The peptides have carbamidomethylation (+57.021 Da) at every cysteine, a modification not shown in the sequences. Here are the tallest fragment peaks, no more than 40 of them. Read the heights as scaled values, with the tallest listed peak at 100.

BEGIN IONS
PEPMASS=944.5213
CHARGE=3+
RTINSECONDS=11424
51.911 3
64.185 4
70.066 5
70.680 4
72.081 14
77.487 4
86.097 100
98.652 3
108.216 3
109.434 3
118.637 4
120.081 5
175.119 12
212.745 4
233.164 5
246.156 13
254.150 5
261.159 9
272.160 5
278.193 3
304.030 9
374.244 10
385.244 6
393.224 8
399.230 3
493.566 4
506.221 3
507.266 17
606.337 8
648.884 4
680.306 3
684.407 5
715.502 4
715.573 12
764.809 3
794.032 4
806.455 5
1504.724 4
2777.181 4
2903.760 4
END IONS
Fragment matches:
mz,ion
72.081,imm. V
86.097,imm. L/I
120.081,imm. F
175.119,y1
233.164,a2
246.156,y2
254.150,internal GIT-H2O
261.159,b2
272.160,internal GIT
374.244,b3
393.224,y3
507.266,y4
606.337,y5
806.455,y7
Candidate: IFLLNNNILAGLAGITSDANSLVNFAR
Certainty: 90%
Competing matches: n/a
Calculated mass: 2830.5341 Da
Precursor mass error: +2.8 ppm
Intensity explained: 65%
Cleavages seen: 8 of 26
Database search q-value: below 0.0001
Organism: Cryptococcus neoformans
Neutral mass: 2830.542 Da

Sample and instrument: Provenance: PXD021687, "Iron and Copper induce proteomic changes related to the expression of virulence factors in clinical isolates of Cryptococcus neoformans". Taxon: Cryptococcus neoformans VNI. Experimental condition: strain: clinical isolate 2807 (VNI); material: cytoplasmic protein extract of yeast cells; medium: minimal medium. Proteins were digested with trypsin. For these measurements the instrument was Q Exactive HF.